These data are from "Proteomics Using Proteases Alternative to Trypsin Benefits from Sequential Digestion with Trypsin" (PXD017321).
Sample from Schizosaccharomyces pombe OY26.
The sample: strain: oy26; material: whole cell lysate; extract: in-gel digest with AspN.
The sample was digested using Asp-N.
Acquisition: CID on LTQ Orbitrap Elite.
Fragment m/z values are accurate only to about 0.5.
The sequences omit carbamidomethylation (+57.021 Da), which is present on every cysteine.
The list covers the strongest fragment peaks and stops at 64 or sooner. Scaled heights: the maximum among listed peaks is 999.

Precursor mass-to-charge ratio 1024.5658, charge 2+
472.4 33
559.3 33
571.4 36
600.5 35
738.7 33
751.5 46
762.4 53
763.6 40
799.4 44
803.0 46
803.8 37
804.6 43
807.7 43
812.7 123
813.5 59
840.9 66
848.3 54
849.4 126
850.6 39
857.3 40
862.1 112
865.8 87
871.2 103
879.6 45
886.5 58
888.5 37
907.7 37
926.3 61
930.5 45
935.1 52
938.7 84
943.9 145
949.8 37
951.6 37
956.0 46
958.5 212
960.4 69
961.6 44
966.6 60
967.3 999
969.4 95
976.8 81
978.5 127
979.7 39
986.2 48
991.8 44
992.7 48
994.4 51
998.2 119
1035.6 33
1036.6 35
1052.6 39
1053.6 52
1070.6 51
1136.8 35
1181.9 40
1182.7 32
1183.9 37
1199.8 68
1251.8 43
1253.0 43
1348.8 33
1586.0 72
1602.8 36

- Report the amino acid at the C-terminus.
  G (glycine).

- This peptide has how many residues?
  Residues: 18.

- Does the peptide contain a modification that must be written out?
  No.

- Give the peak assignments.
  967.3 y17++, 958.5 y17-H2O++ or y17-NH3++, 943.9 b16++, 978.5 y9, 849.4 y8, 960.4 y9-H2O, 762.4 y7, 1053.6 b9-NH3, 1070.6 b9, 850.6 y8 isotope, 1052.6 b9-H2O, 1602.8 y15-H2O, 1348.8 y12

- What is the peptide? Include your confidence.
  DRRSGKKIEESPKFVKSG
Est. probability: 0.99
Competing matches: -